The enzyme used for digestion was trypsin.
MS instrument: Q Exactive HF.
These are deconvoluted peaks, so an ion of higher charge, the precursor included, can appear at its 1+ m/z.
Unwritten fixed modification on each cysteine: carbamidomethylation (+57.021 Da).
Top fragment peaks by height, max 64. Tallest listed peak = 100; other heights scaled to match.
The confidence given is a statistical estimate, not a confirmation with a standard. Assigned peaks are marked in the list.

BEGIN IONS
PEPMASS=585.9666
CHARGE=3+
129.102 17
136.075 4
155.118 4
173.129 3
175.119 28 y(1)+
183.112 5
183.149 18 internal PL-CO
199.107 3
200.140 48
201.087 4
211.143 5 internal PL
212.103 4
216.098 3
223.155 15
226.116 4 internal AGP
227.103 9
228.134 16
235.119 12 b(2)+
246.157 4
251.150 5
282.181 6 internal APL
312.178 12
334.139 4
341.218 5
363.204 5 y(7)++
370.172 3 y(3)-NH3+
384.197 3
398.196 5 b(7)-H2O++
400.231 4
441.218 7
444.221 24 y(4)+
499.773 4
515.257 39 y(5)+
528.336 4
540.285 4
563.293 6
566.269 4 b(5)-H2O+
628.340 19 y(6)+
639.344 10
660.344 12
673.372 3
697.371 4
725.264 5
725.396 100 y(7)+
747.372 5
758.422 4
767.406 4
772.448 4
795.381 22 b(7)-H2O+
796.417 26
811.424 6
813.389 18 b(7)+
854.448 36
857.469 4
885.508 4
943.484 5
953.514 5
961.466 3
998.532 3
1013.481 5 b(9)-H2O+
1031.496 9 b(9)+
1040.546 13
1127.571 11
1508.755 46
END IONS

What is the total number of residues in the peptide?
A total of 16 residues.

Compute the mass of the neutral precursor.
Using (m/z − 1.00728) × 3, the mass is 1754.878 Da.

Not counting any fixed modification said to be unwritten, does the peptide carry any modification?
No, nothing to report.

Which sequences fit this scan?
HPFTTQTFAPLAGPDR (0.99)

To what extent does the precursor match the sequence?
The error is +2.2 ppm, given a calculated m/z of 585.9653.

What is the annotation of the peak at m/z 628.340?
The identity of the m/z 628.340 peak is y(6)+: the last 6 residues (LAGPDR), charge 1+.

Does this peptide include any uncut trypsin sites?
There are none.

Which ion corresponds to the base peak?
The peak at m/z 725.396 comes from y(7)+, that is, the last 7 residues (PLAGPDR), charge 1+.